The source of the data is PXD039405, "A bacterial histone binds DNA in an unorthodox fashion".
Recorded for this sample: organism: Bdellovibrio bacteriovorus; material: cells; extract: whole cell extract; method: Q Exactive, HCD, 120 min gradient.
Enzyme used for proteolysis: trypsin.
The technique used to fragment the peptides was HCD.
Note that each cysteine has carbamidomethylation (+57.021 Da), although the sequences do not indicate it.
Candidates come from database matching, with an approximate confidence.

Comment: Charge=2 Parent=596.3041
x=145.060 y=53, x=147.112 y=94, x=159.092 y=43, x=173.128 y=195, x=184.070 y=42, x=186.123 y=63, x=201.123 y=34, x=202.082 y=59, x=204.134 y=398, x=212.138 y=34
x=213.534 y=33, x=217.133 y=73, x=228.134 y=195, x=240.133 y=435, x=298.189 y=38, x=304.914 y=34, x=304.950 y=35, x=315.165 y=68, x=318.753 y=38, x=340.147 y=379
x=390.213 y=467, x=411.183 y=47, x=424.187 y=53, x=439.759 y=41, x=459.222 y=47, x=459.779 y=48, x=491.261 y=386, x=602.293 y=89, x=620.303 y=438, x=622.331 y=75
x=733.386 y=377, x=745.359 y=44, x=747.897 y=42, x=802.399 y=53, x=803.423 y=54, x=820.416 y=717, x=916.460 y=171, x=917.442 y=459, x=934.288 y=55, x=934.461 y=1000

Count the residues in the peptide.
11 residues long.

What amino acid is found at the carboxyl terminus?
K, lysine.

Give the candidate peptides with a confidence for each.
GSINSLETWGK (0.99)

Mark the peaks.
- 934.461: y8
- 820.416: y7
- 390.213: y3
- 917.442: y8-NH3
- 620.303: y5
- 240.133: b3-H2O
- 204.134: y2
- 491.261: y4
- 733.386: y6
- 173.128: internal SI-CO
- 228.134: internal IN
- 147.112: y1
- 602.293: y5-H2O
- 315.165: internal SIN
- 186.123: y2-H2O
- 202.082: internal NS
- 802.399: b8
- 145.060: b2
- 459.222: b5
- 159.092: imm. W
- 184.070: internal NS-H2O
- 201.123: internal SI

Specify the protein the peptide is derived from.
Small ribosomal subunit protein bS6 (rpsF, Q6MRP3, Bdellovibrio bacteriovorus), residues 41 to 51.

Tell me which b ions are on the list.
b2, b5 and b8.